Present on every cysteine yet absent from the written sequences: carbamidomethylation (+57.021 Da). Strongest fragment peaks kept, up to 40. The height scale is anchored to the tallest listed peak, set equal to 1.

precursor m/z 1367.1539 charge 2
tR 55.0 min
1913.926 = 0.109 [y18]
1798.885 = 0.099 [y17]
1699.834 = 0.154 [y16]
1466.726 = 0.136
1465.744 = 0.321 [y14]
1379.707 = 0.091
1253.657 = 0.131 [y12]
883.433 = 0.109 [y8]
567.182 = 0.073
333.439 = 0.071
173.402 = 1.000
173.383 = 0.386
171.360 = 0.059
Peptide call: SSDFAQALDVSFPDGISLFFDNVGGK - 0.60; or anything else - 0.40
Measured neutral mass: 2732.293 Da

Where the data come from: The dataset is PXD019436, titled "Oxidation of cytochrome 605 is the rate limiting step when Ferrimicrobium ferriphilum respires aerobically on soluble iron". Taxon: Ferrimicrobium acidiphilum DSM 19497. The sample: run type: fraction series; strain: DSM 19497; material: cells; fraction: basic reverse phase fraction 03. Proteolytic enzyme: trypsin. The measurements used Orbitrap Fusion as the mass spectrometer and HCD for fragmentation.